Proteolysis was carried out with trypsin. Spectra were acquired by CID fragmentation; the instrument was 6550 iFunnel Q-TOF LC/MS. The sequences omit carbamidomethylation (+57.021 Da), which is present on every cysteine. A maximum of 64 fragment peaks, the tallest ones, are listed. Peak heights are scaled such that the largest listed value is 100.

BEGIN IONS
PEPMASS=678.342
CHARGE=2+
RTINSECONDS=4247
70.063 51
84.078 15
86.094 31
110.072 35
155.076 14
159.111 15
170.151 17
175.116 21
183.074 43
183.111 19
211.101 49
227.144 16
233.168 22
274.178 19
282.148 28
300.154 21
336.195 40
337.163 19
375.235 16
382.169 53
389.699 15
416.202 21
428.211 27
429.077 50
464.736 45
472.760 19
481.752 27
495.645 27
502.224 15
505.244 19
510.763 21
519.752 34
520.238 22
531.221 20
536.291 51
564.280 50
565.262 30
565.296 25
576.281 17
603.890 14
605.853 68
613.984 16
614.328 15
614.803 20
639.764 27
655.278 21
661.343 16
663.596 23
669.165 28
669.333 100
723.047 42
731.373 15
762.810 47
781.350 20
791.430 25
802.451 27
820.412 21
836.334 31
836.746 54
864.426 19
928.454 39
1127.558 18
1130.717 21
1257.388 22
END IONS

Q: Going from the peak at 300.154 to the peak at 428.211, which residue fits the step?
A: The observed gap, 128.057, agrees with the residue mass of glutamine (Q), 128.059.

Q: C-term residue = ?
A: Arginine, symbol R.

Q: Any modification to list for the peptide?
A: The answer is no.

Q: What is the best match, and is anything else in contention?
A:
  EVAQHLGESMVR (prob. 0.98)

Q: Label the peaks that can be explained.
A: 86.094 (immonium L/I), 110.072 (immonium H), 175.116 (y1), 282.148 (b3-H2O), 300.154 (b3), 428.211 (b4), 464.736 (y8++), 519.752 (y9-H2O++), 564.280 (y10++), 565.262 (b5), 661.343 (b6-NH3), 669.333 (p-H2O++), 864.426 (b8), 928.454 (y8), 1127.558 (y10)

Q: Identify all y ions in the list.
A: y1, y8 and y10.

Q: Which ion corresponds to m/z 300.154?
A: Ion b3 is the peak at m/z 300.154: the first 3 residues (EVA), charge 1+.